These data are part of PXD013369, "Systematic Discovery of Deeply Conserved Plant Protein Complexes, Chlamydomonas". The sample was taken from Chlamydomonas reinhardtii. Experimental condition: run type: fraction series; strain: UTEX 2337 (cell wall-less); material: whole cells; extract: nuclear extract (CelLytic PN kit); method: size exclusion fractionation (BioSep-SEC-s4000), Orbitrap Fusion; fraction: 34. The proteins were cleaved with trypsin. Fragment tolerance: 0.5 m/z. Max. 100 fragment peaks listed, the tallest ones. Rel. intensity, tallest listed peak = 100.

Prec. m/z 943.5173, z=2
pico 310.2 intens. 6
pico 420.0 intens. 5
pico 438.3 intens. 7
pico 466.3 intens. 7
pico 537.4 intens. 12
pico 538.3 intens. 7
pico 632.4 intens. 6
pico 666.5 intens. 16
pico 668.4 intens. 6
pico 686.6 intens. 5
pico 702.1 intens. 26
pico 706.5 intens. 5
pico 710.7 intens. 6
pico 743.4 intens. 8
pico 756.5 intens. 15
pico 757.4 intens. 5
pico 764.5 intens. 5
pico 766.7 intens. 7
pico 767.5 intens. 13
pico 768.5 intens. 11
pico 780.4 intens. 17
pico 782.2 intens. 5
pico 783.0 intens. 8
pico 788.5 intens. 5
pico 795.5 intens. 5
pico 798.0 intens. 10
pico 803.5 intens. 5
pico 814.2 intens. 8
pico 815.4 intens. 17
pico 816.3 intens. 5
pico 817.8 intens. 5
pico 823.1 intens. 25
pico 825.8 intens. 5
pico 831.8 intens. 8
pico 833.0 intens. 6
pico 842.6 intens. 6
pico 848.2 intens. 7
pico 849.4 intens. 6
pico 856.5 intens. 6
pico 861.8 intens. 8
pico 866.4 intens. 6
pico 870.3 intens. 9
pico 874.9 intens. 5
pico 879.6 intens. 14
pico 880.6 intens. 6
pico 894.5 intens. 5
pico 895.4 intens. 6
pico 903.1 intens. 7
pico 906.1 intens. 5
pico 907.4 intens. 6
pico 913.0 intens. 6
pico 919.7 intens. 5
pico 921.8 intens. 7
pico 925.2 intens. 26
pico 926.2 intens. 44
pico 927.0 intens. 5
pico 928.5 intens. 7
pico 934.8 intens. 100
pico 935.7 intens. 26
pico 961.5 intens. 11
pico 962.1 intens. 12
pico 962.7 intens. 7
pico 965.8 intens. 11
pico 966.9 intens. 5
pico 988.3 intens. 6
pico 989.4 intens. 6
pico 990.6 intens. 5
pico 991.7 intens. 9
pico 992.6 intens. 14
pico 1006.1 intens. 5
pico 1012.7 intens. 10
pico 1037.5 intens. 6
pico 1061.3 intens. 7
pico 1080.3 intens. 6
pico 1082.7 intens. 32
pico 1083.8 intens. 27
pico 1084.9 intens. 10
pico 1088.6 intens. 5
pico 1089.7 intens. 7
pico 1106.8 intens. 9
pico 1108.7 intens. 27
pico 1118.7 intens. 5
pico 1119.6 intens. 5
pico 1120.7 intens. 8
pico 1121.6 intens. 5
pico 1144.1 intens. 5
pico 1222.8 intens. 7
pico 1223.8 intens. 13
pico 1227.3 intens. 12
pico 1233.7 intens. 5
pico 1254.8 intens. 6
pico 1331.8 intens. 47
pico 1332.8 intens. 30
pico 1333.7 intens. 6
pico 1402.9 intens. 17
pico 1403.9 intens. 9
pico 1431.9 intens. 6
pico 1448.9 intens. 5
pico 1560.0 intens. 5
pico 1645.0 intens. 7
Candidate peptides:
* QILEAPNKLVNEVQYK (0.99)
Share of listed intensity explained: 38%; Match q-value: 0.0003; Source protein: Plastid lipid-associated protein/fibrillin conserved domain-containing protein (CHLRE_07g325736v5, A0A2K3DJF7); Location: 152-167
Fragment ions: y2 at 310.2; y3 at 438.3; b4-H2O at 466.3; y4 or b5-H2O at 537.4; y5 at 666.5; y12++ at 702.1; y6 at 780.4; y14++ at 823.1; y7 at 879.6; y7 iso1 at 880.6; b8 at 894.5; p-H2O++ at 934.8; b9-NH3 at 990.6; y8 at 992.6; b10-NH3 at 1089.7; b10 at 1106.8; y9 at 1120.7; y9 iso1 at 1121.6; y11 at 1331.8; y11 iso1 at 1332.8; y12 at 1402.9; y12 iso1 at 1403.9; b13-NH3 at 1431.9; b13 at 1448.9; b14-NH3 at 1560.0; y14 at 1645.0